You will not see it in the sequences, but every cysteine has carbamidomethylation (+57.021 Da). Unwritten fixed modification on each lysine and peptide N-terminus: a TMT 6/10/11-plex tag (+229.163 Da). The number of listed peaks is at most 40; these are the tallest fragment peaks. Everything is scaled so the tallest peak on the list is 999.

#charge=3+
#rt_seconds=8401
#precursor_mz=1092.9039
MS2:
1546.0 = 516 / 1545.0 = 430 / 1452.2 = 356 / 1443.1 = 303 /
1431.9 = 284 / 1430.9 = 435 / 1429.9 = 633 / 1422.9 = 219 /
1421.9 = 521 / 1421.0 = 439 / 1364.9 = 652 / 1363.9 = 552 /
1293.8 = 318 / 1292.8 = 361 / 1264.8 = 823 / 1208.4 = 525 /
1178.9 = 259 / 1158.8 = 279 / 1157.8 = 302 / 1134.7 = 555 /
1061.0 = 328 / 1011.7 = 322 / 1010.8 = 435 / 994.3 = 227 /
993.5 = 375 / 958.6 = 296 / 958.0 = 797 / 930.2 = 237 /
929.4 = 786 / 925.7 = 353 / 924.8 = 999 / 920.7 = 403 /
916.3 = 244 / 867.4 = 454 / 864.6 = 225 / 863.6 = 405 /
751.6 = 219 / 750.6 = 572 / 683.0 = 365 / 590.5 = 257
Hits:
1. HVGPGVLSMANAGPNTN(deam)GSQFFICTIK	35%
2. HVGPGVLSMAN(deam)AGPNTNGSQFFICTIK	30%
The peaks do not settle the modification site.
Neutral mass: 3275.690 Da
Peak identities (top candidate):
590.5  y3
750.6  y4
751.6  y4+i
863.6  y5
864.6  y5+i
867.4  b16^2
924.8  b17^2
929.4  y14^2
958.0  y15^2
958.6  b8-H2O
993.5  y16^2
1010.8  y6
1011.7  y6+i
1061.0  b20^2
1157.8  y7
1158.8  y7+i
1178.9  b10
1292.8  b11
1293.8  b11+i
1363.9  b12
1421.0  b13
1429.9  y10
1430.9  y10+i
1545.0  y11
1546.0  y11+i

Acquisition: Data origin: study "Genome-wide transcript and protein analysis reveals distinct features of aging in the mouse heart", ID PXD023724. Sample species: Mus musculus. The protease here was trypsin. Instrument used: Orbitrap Fusion. Fragmentation used: CID. Fragments were measured at unit resolution, so match them within 0.5 m/z.